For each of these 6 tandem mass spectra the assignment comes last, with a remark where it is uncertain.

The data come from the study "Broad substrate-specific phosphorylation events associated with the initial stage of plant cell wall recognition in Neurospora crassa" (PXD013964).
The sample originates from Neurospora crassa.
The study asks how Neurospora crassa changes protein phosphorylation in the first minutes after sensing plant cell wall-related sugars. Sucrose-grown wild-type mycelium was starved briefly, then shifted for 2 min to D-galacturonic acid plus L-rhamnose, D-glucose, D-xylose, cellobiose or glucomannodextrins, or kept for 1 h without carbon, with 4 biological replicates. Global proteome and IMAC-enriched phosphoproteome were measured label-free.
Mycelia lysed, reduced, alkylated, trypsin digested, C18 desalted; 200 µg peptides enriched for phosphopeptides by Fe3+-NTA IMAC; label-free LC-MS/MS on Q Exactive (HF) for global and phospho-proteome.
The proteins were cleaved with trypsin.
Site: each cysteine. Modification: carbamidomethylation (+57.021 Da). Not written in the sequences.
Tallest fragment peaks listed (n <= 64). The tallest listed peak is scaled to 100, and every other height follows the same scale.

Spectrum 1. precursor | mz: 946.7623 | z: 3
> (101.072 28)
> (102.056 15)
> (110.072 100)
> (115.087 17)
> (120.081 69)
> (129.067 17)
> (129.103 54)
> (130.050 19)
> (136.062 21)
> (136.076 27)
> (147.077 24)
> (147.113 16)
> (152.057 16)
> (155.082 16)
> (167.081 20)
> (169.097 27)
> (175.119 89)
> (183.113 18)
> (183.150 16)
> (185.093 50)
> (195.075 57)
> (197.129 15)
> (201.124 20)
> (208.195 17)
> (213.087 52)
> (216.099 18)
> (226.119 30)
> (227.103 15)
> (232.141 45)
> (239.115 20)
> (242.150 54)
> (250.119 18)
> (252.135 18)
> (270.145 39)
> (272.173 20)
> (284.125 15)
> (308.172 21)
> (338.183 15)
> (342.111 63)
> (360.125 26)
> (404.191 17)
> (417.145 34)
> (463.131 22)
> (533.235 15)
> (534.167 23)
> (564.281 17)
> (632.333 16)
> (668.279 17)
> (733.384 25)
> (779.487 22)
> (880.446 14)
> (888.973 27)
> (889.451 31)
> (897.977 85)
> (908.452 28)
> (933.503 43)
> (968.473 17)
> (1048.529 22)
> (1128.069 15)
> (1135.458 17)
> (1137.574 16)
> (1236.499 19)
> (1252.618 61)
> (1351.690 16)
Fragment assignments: immonium Q 101.07, immonium E 102.06, immonium H 110.07, y_1 175.12, y_2 232.14, b_3-H3PO4 270.15, y_4 404.19, y_5 533.24, y_11 1135.46, y_12 1236.50
Candidates:
1. S(ph)SISQQTVLGHIAQATGTEDAEEGDGR selected as M+1, very low
2. SSISQQT(ph)VLGHIAQATGTEDAEEGDGR selected as M+1, very low
3. SS(ph)ISQQTVLGHIAQATGTEDAEEGDGR selected as M+1, very low
4. SSIS(ph)QQTVLGHIAQATGTEDAEEGDGR selected as M+1, very low
Observed mass: 2837.265 Da (M+1 peak)

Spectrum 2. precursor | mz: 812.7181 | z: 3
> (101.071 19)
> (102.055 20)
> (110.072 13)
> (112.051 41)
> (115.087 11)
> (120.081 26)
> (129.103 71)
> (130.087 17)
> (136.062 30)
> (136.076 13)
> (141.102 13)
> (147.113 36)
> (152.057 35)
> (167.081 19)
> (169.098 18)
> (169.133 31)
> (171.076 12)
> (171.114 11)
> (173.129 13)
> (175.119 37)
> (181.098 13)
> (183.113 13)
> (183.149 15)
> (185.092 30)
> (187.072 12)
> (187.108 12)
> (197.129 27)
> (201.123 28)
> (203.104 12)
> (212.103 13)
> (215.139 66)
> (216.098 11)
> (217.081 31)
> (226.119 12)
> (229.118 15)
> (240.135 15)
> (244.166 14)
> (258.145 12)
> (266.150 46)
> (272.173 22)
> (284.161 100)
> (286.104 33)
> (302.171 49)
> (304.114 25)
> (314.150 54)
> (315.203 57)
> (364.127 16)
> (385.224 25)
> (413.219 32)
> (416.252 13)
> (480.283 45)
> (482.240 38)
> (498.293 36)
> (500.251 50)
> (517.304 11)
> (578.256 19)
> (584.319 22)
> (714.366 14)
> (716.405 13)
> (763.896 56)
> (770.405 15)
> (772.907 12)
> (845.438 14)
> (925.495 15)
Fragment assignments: immonium Q 101.07, immonium E 102.06, y_1-H2O 129.10, y_1-NH3 130.09, y_1 147.11, y_2-NH3 201.12, b_2 217.08, b_3-H2O 286.10, b_3 304.11, y_3 315.20, y_4 416.25, y_5 517.30, y_8 845.44
Candidates:
1. TDSLPTPKDEPS(ph)LEEAQTTPAK selected as M+1, low
2. TDSLPT(ph)PKDEPSLEEAQTTPAK selected as M+1, low
Observed mass: 2435.132 Da (M+1 peak)

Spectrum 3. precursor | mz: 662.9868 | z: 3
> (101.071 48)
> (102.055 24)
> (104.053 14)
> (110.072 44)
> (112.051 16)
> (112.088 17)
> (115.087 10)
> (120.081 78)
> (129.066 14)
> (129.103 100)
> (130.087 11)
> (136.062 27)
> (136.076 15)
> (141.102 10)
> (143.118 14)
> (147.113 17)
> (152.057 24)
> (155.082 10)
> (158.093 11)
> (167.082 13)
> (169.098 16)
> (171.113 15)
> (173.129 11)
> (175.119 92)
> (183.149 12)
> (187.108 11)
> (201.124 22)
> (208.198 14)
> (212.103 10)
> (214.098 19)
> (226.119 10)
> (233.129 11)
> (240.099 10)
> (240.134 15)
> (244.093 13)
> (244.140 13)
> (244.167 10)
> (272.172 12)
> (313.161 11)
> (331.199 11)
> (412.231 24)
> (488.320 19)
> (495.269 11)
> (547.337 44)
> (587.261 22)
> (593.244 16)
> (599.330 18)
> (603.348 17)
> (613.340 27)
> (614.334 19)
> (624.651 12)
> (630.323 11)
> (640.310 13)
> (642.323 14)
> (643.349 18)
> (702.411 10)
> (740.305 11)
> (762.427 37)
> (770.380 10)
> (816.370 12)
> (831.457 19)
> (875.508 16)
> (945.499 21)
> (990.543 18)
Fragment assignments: immonium Q 101.07, immonium E 102.06, immonium R-NH3 112.09, immonium F 120.08, y_1-NH3 158.09, y_1 175.12, b_2 244.14, b_3-H3PO4 313.16, b_4-H3PO4 412.23, y_4 547.34, b_5-H2O 593.24, b_6-H3PO4 642.32, b_6 740.31, y_6 762.43, b_7-H3PO4 770.38, y_7 875.51, y_8 990.54
Candidates:
1. RSS(ph)VTEQQDLSQPFKR selected as M+1, moderate
2. RS(ph)SVTEQQDLSQPFKR selected as M+1, very low
Observed mass: 1985.939 Da (M+1 peak)

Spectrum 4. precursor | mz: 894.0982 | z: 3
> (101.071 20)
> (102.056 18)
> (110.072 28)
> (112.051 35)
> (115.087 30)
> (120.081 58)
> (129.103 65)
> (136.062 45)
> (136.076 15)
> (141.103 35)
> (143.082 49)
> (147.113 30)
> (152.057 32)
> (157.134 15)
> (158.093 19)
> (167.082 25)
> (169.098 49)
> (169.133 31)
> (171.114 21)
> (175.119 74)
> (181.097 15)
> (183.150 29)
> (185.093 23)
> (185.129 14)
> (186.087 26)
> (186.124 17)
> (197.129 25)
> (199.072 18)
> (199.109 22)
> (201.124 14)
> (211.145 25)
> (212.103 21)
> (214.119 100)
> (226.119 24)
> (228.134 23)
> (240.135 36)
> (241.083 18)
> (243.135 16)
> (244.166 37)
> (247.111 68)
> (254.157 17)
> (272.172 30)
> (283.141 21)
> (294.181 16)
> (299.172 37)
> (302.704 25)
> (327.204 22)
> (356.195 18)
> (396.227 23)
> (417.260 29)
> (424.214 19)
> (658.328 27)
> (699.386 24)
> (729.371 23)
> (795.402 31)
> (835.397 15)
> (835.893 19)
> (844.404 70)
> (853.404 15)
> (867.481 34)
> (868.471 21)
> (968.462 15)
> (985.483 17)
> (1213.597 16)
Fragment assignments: immonium Q 101.07, immonium E 102.06, a_2 115.09, b_2 143.08, y_1-NH3 158.09, y_1 175.12, a_3 186.12, b_3 214.12, internal ALN 299.17, b_4 327.20, internal VQQ 356.20, y_4 417.26, y_7-H3PO4 658.33, y_8-H3PO4 729.37, y_10-H3PO4 985.48, y_12-H3PO4 1213.60
Candidates:
1. AAALNVASESLGQGVEVQQAGS(ph)DGGKR selected as M+1, low
Observed mass: 2679.273 Da (M+1 peak)

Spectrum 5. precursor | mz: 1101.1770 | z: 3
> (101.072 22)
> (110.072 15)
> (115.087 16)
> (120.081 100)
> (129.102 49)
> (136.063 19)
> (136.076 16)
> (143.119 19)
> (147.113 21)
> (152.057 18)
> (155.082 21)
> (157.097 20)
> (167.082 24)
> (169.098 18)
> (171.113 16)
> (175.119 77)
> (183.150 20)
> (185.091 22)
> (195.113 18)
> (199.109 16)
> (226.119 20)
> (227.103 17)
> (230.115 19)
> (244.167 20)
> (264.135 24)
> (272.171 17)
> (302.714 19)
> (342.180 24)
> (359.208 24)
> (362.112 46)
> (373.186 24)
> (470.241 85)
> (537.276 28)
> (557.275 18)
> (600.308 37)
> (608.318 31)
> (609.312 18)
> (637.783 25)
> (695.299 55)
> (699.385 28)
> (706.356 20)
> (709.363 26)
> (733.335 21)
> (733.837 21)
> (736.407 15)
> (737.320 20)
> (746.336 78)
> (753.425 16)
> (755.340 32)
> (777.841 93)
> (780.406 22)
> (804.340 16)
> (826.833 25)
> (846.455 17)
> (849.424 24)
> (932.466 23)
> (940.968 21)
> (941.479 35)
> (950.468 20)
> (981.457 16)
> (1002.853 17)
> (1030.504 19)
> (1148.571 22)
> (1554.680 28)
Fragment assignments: immonium Q 101.07, immonium F 120.08, a_2 129.10, b_2 157.10, y_1 175.12, internal PPF 342.18, internal PPS(ph) 362.11, internal PFQ 373.19, internal PPFQ 470.24, y_4 537.28, y_5 608.32, y_6 709.36, b_8-NH3 736.41, b_8 753.43, y_14-H3PO4²⁺ 755.34, y_7 780.41, y_14²⁺ 804.34, y_8-H3PO4 849.42, y_9-H3PO4 950.47, y_11-H3PO4 1148.57
Candidates:
1. GVGIQQGLPSSISPPFQPPS(ph)PTTS(ph)ATASFQR selected as M+1, moderate
Observed mass: 3300.509 Da (M+1 peak)

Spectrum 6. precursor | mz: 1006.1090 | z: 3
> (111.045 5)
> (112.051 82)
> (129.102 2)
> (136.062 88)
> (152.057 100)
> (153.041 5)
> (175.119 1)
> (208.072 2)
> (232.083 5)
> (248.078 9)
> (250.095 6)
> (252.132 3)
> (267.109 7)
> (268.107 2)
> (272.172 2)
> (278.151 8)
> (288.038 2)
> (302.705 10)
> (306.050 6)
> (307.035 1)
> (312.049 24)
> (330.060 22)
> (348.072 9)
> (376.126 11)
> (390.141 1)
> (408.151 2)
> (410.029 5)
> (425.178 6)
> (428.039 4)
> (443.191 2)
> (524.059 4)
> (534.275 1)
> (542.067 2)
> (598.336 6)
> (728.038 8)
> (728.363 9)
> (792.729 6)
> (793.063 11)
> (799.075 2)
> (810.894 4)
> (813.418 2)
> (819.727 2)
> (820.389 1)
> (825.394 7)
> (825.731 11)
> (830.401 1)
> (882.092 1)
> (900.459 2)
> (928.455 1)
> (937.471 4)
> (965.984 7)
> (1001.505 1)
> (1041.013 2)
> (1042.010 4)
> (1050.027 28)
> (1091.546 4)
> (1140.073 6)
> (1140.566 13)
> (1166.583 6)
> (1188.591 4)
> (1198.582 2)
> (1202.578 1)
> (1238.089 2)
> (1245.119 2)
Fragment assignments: y_1 175.12, y_2 272.17, b_5-H3PO4 443.19, y_5 598.34, y_15²⁺ 810.89, y_7 813.42, y_8 900.46, y_17-H2O²⁺ 928.46, y_17²⁺ 937.47, y_18²⁺ 965.98, y_9 1001.51, y_20-H2O²⁺ 1041.01, y_20²⁺ 1050.03, y_21-H3PO4²⁺ 1091.55, y_22-H3PO4²⁺ 1140.07, y_22-H3PO4²⁺+i 1140.57, y_23-H3PO4²⁺ 1188.59, y_11 1202.58
Candidates:
1. GTSS(ph)QPPT(ph)PAGPRPPSHSNTSSQPTQPR selected as M+2, low
2. GTS(ph)SQPPT(ph)PAGPRPPSHSNTSSQPTQPR selected as M+2, very low
3. GT(ph)SSQPPT(ph)PAGPRPPSHSNTSSQPTQPR selected as M+2, very low
Observed mass: 3015.305 Da (M+2 peak)